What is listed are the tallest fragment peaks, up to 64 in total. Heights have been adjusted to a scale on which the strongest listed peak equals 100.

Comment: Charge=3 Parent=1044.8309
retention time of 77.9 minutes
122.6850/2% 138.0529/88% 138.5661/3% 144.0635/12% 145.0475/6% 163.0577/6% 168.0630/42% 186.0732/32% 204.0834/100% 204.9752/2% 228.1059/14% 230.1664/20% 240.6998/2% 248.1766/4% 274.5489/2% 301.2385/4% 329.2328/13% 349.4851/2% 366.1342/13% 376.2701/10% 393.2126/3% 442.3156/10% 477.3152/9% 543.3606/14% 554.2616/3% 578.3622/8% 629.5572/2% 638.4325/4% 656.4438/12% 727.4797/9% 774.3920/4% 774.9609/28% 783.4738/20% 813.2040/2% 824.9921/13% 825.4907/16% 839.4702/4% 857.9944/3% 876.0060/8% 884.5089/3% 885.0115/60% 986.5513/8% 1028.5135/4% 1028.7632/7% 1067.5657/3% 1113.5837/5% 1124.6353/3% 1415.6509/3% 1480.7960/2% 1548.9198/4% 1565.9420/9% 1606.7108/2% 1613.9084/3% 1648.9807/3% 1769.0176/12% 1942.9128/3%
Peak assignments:
| m/z | ion |
|---|---|
| 376.2701 | y1 +K(+229.16) |
| 477.3152 | y2 +T |
| 578.3622 | y3 +T |
| 839.4702 | y5 +NF |
| 1124.6353 | y8 +TLA |
| 329.2328 | b1 +(+229.16)-V |
| 442.3156 | b2 +L |
| 543.3606 | b3 +T |
| 656.4438 | b4 +L |
| 727.4797 | b5 +A |
| 638.4325 | b4-H2O |
| 301.2385 | a1 |
| 138.0529 | HexNAc fragment |
| 144.0635 | HexNAc fragment |
| 168.0630 | HexNAc-2H2O |
| 186.0732 | HexNAc-H2O |
| 204.0834 | HexNAc |
| 366.1342 | HexHexNAc |
| 783.4738 | Y0 2+ |
| 885.0115 | Y1 2+ |
| 986.5513 | Y2 2+ |
| 1565.9420 | Y0 |
| 1769.0176 | Y1 |
| 230.1664 | tag ion |
Sequences that fit:
1) (+229.16)-VLTLANFTTK(+229.16), glycosylated (about 1566 Da of glycan, composition uncertain), taking the precursor as the M+1 isotope peak (very likely)
Observed mass: 3131.471 Da

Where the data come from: This sample is of Mus musculus origin. Proteins were subjected to digestion with trypsin. For these measurements the instrument was Orbitrap Exploris 240 and fragmentation was done by HCD.